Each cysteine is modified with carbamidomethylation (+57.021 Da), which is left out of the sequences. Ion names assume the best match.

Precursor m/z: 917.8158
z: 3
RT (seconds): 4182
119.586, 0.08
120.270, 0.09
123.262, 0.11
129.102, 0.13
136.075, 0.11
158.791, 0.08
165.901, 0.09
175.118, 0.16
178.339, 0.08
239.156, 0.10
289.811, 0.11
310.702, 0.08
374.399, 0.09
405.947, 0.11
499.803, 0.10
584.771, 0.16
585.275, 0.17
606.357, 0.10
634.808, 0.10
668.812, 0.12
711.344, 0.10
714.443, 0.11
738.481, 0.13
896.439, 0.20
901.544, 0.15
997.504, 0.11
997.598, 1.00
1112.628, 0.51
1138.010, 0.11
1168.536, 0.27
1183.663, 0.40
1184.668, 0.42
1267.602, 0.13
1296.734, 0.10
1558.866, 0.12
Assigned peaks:
- y1, 175.118
- y6, 714.443
- y9, 997.598
- y10, 1112.628
- y11, 1183.663
- y12, 1296.734
- b11, 1168.536
- b11++, 584.771
- b12, 1267.602
- b13-H2O++, 668.812
- b11++ 13C, 585.275
- y11 13C, 1184.668
Peptide matches:
- VAQDKPDELGDVSTLADPSVVEVIVR, 0.90
Mass error: -3.0 ppm | Cleavages seen: 8 of 25 | From protein: Acetyl-coenzyme A synthetase (LOC116287700, A0A6P8H1G6) | Residues: 637-662 | Measured neutral mass: 2750.426 Da | Stretches of unproven order: V1-D11, S13-T14, P18-V20, V21-V25

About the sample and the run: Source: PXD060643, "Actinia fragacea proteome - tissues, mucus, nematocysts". The sample comes from Actinia fragacea. Sample conditions: extract: SDT buffer protein extract, trypsin digest. Enzymatic digestion was performed using trypsin. Instrument: Q Exactive HF.